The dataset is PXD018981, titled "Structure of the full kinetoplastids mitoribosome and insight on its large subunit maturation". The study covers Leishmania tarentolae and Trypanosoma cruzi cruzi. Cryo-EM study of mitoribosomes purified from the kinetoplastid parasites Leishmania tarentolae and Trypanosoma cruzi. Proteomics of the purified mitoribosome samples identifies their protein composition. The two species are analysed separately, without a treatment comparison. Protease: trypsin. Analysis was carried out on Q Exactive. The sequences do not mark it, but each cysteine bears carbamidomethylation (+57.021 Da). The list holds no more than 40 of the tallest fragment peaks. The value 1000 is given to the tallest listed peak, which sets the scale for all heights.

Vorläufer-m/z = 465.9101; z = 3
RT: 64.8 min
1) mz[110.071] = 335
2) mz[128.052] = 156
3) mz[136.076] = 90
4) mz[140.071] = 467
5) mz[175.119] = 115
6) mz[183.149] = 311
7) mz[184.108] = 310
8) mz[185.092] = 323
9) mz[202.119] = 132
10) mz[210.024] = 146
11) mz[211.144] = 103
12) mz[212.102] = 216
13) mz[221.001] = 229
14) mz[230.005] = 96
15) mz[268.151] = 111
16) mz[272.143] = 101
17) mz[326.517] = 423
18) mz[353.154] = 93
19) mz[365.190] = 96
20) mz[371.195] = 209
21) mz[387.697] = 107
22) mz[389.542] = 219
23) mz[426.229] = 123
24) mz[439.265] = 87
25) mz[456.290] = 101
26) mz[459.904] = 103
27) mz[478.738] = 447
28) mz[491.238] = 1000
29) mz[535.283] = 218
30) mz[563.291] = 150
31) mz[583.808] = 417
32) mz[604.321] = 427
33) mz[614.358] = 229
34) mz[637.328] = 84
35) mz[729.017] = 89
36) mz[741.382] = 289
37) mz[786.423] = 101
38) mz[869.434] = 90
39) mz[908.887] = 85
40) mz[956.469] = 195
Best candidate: QTPLSQHIGAMGR
Est. probability: 99%
Mods: none
Calculated monoisotopic mass: 1394.7089 Da
Bonds covered: 8 of 12
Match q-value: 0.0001
Labelled peaks: 491.238 (y(5)), 478.738 (y(9)^2), 604.321 (y(6)), 583.808 (y(11)^2), 110.071 (Imm-H), 183.149 (int(PL-CO)), 741.382 (y(7)), 389.542 (y(11)^3), 535.283 (y(10)^2), 212.102 (b(2)-H2O), 371.195 (y(7)^2), 956.469 (y(9)), 563.291 (int(PLSQH)), 202.119 (a(2)), 175.119 (y(1)), 387.697 (b(7)-H2O^2), 459.904 (p-H2O^3), 211.144 (int(PL)), 353.154 (int(SQH)), 869.434 (y(8)), 637.328 (b(6)-H2O)